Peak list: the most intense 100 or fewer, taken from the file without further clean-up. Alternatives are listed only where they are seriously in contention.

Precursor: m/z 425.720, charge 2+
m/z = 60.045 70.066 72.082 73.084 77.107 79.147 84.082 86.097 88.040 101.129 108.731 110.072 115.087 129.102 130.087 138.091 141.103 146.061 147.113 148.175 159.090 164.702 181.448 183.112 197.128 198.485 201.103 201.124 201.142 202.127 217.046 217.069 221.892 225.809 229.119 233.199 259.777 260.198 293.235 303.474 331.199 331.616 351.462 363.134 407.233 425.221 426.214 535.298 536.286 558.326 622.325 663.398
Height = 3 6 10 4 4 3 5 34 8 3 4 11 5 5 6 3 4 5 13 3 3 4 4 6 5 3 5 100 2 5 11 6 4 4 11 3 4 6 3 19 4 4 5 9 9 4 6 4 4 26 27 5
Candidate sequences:
1) DLSQM[Oxidation]IK [high]
Mods: oxidation on M5 | Share of listed intensity explained: 60% | Bonds covered: 5 of 6 | Source protein: Protein ROP (Rop, Q07327) | Species: Drosophila melanogaster | Measured neutral mass: 849.425 Da
Peak assignments:
147.113 → y1
260.198 → y2
407.233 → y3
535.298 → y4
622.325 → y5
229.119 → b2
129.102 → y1-H2O
130.087 → y1-NH3
558.326 → y5-CH4SO
88.040 → a1
201.124 → a2
363.134 → SQM[Oxidation] internal
60.045 → imm. S
84.082 → imm. K-NH3
86.097 → imm. L/I
202.127 → a2 M+1

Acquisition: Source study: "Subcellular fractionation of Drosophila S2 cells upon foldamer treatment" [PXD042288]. Organism of origin: Drosophila melanogaster. The sample: material: cultured cells; medium: Schneider's Drosophila medium; time: 48 h. The protease here was trypsin. Recorded with HCD fragmentation (instrument: Q Exactive HF).